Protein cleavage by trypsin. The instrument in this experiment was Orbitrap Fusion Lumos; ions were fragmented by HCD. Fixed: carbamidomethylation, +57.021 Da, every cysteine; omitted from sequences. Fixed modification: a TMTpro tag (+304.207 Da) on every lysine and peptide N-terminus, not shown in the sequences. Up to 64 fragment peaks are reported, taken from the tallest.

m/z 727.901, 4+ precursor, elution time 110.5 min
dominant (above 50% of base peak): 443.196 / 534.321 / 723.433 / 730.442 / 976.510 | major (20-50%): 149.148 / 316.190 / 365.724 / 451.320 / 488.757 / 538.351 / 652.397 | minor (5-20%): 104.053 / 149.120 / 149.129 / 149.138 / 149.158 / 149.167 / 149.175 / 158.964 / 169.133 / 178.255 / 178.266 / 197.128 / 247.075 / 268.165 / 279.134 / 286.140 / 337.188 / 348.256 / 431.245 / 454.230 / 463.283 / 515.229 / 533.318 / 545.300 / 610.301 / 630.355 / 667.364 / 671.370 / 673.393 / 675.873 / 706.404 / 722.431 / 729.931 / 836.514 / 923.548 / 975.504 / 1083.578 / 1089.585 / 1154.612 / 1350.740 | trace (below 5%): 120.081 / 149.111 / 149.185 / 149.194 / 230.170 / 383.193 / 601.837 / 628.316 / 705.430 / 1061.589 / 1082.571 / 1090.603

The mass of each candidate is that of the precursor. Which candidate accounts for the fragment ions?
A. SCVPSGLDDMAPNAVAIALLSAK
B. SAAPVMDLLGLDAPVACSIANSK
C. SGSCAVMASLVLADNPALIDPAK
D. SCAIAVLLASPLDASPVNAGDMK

Candidate B. In terms of matched b and y ions, the counts are 1 for A, 15 for B, 1 for C and 1 for D.

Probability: 0.99
Peak labels: 451.32 is y1 +K | 538.35 is y2 +S | 652.40 is y3 +N | 723.43 is y4 +A | 836.51 is y5 +I | 923.55 is y6 +S | 1083.58 is y7 +C | 1154.61 is y8 +A | 1350.74 is y10 +PV | 675.87 is y10++ | 463.28 is b2 +SA | 534.32 is b3 +A | 730.44 is b5 +PV | 976.51 is b7 +MD | 1089.59 is b8 +L | 706.40 is y4-NH3 | 667.36 is y10-NH3++ | 169.13 is int PV-CO | 197.13 is int PV | 247.08 is int MD | 268.17 is int APV | 286.14 is int GLD | 383.19 is int DAPV | 443.20 is int PVMD | 515.23 is int PVACS | 628.32 is int PVACSI | 104.05 is immonium M